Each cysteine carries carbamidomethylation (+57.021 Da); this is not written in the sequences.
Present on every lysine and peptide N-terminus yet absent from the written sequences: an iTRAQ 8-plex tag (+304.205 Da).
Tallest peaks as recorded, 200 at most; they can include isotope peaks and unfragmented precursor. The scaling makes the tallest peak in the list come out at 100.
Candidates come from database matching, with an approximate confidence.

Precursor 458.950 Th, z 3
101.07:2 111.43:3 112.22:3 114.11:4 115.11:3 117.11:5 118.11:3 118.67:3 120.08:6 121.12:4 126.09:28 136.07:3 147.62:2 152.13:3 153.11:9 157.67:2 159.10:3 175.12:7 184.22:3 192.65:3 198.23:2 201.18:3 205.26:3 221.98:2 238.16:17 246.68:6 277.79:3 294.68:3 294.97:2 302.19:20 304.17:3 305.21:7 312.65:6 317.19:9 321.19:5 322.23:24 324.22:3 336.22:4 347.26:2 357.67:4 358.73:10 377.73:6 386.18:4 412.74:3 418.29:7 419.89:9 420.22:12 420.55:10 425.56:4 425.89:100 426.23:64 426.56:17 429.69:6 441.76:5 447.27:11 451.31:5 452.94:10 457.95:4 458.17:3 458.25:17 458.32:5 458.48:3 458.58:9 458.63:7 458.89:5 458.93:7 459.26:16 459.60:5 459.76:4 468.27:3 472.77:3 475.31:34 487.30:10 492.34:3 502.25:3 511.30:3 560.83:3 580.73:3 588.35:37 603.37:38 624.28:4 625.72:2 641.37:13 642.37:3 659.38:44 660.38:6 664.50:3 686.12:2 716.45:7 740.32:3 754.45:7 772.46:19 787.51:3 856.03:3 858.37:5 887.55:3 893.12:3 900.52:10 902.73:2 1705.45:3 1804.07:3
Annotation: 659.38: y3, 603.37: b3, 588.35: y2, 475.31: b2, 302.19: b3^2+, 772.46: y4, 238.16: b2^2+, 641.37: y3-H2O, 447.27: a2, 452.94: precursor-H2O^3+, 900.52: y5, 358.73: b4^2+, 418.29: b1, 716.45: b4, 660.38: y3 13C, 451.31: y1, 294.68: y2^2+, 787.51: b5
Suggested sequence: P(+15.99)GQLAHK (very strong)
Modified residues: oxidation on P1
Monoisotopic mass: 1373.8241 Da
Observed mass: 1373.828 Da
Order not shown by the fragments: none

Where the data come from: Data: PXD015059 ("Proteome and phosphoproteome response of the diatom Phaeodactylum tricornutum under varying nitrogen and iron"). The sample was sourced from Phaeodactylum tricornutum. Conditions of this sample: material: cells; fraction: fraction 2. Source instrument: LTQ Orbitrap Velos. Fragment tolerance: 0.5 m/z.